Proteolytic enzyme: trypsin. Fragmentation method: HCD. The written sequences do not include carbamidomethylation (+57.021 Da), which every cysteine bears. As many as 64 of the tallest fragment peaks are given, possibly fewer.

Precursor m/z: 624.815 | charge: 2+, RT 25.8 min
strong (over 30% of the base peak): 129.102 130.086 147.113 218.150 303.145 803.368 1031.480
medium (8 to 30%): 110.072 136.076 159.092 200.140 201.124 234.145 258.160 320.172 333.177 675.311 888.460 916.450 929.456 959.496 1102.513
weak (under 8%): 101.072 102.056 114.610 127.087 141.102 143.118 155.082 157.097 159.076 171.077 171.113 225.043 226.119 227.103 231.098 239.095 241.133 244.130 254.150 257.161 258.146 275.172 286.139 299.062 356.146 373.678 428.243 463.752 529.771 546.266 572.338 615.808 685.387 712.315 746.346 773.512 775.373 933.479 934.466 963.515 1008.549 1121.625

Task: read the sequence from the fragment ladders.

The precursor, m/z 624.815 with charge state 2+, has neutral mass 1247.615 Da.

Reading the y ions from the C-terminus, with water plus a proton (19.018) as the start:
y1 147.113: +128.095 = K
y2 218.150: +71.037 = A
y3 333.177: +115.027 = D
y(n) 929.456: +596.279 = a gap, not read here
From the final y ion to the full peptide (MH+): 319.17 = maybe R + Y; order not shown

b ladder, read from the N-terminal end, beginning with a proton (1.007):
b2 320.172: +319.165 = maybe R + Y; order not shown
b4 546.266: +226.094 = maybe E + P; order not shown
b5 675.311: +129.045 = E
b6 746.346: +71.035 = A
b7 803.368: +57.022 = G
b8 916.450: +113.082 = L/I
b9 1031.480: +115.030 = D
b10 1102.513: +71.033 = A
Delta (MH+ - H2O - last b): 128.10 = K

Result: {319.165}{226.094}EAGLDAK, incomplete where a mass is shown. L stands for leucine or isoleucine, which have the same mass.

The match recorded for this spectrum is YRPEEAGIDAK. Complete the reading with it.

Gap 319.165 -> YR (319.164)
Gap 226.094 -> PE (226.095)
The whole peptide comes to 1247.615 Da, against 1247.615 measured.

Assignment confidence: 0.99
Assigned peaks: 147.113 = y1, 218.150 = y2, 333.177 = y3, 929.456 = y9, 320.172 = b2, 546.266 = b4, 675.311 = b5, 746.346 = b6, 373.678 = b6^2, 803.368 = b7, 916.450 = b8, 1031.480 = b9, 1102.513 = b10, 129.102 = y1-H2O, 130.086 = y1-NH3, 200.140 = y2-H2O, 201.124 = y2-NH3, 303.145 = b2-NH3, 775.373 = a7, 888.460 = a8, 615.808 = prec-H2O^2, 143.118 = internal GI-CO, 171.113 = internal GI, 227.103 = internal PE, 286.139 = internal GID, 356.146 = internal PEE, 102.056 = imm(E), 136.076 = imm(Y)